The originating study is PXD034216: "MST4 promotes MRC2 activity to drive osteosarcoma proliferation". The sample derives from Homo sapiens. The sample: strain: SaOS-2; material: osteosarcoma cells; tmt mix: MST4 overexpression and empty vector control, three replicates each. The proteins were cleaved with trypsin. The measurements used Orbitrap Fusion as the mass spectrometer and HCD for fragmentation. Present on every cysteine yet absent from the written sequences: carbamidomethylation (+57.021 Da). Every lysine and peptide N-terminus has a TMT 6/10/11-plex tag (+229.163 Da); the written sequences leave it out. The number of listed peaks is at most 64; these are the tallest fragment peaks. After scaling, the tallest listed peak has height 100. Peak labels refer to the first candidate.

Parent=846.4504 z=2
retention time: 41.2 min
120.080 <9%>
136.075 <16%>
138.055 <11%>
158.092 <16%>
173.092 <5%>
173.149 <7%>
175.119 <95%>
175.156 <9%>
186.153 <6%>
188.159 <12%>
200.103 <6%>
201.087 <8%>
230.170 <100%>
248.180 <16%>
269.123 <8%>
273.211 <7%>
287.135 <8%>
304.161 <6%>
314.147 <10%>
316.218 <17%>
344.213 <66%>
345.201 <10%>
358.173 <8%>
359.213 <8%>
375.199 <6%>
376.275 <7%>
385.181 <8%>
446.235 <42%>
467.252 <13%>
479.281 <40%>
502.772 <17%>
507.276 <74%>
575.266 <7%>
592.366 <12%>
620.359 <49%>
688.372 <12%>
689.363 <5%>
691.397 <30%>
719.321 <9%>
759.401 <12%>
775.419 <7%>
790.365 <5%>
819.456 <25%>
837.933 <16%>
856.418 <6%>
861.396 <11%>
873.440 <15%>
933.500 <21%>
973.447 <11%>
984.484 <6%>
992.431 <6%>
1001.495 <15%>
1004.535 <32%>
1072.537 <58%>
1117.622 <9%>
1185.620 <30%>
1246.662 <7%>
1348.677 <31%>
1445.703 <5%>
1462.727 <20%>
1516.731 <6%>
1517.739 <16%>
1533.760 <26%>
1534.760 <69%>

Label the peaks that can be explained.
175.12 [y1 +R]; 304.16 [y2 +E]; 375.20 [y3 +A]; 446.24 [y4 +A]; 759.40 [y7 +AIE]; 873.44 [y8 +N]; 1001.50 [y9 +Q]; 1072.54 [y10 +A]; 1185.62 [y11 +I]; 1348.68 [y12 +Y]; 344.21 [b1 +N]; 507.28 [b2 +Y]; 620.36 [b3 +I]; 691.40 [b4 +A]; 819.46 [b5 +Q]; 933.50 [b6 +N]; 1004.54 [b7 +A]; 1117.62 [b8 +I]; 1246.66 [b9 +E]; 158.09 [y1-NH3]; 287.14 [y2-NH3]; 358.17 [y3-NH3]; 856.42 [y8-NH3]; 316.22 [a1]; 479.28 [a2]; 592.37 [a3]; 837.93 [p-NH3(2+)]; 173.09 [int(EA-CO)]; 200.10 [int(AQ)]; 201.09 [int(EA)]; 314.15 [int(AQN)]; 385.18 [int(AQNA)]; 136.08 [Imm-Y]; 230.17 [tag ion]

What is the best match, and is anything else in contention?
NYIAQNAIEAAER (confidence 99%)

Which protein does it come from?
Protein adenylyltransferase SelO, mitochondrial (SELENOO, Q9BVL4), residues 598 to 610.